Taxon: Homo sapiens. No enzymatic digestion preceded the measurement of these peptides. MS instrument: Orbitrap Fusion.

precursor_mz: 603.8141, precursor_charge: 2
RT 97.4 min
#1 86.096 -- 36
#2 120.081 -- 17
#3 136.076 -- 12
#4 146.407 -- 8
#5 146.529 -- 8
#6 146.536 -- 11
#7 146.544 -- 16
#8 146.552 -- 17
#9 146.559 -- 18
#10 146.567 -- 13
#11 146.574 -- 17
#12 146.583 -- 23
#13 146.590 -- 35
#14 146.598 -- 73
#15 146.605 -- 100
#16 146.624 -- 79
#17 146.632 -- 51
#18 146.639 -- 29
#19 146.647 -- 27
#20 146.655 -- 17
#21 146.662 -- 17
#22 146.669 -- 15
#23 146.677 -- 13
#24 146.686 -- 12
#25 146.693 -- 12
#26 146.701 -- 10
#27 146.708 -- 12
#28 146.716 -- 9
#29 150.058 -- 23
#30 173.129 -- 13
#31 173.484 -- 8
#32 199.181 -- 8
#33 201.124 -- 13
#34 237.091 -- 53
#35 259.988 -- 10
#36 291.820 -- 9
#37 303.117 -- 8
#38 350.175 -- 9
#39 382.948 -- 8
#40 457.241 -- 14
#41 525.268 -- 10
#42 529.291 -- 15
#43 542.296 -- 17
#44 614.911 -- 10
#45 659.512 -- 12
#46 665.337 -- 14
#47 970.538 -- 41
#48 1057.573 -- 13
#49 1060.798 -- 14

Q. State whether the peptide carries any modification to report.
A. None to report.

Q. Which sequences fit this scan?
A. SLINNPAFISM 0.99

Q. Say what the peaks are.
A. 86.096 Imm-L/I, 120.081 Imm-F, 150.058 y1, 173.129 a2, 201.124 b2, 237.091 y2, 350.175 y3, 525.268 b5-17, 542.296 b5, 665.337 y6, 970.538 b9, 1057.573 b10

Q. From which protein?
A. Small glutamine-rich tetratricopeptide repeat-containing protein beta (SGTB, Q96EQ0), residues 217 to 227.